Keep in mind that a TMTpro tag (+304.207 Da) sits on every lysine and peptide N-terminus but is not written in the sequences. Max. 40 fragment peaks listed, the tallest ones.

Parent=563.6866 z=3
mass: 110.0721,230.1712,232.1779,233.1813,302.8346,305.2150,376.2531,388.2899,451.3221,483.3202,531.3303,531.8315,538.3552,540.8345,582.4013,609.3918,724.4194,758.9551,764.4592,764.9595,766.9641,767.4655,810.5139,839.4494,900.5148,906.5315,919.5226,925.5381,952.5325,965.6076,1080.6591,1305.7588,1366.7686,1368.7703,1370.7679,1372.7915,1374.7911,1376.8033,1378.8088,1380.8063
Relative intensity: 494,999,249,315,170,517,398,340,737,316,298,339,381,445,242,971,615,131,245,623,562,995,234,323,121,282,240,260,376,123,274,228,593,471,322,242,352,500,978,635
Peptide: KLDDASK
Confidence: high, 99%
Modified residues: only the fixed ones | Elemental formula: C56[13C]21H132N12[15N]6O22 | Calculated monoisotopic mass: 1688.0290 Da | Share of listed intensity explained: 31% | Bonds covered: 6 of 6 | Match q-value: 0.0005 | Neutral mass: 1688.038 Da | Residues the ladder does not order: none
Peaks accounted for:
- y3, 609.3918
- y1, 451.3221
- y4, 724.4194
- intact tag, 305.2150
- b4^2, 540.8345
- y2, 538.3552
- y6, 952.5325
- b4-H2O^2, 531.8315
- y5, 839.4494
- b3^2, 483.3202
- b4, 1080.6591

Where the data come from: Origin (species): Mus musculus. Experimental condition: run type: fraction series; material: liver; fraction: 48. The digesting enzyme was trypsin. Fragmentation: HCD; instrument: Orbitrap Exploris 480.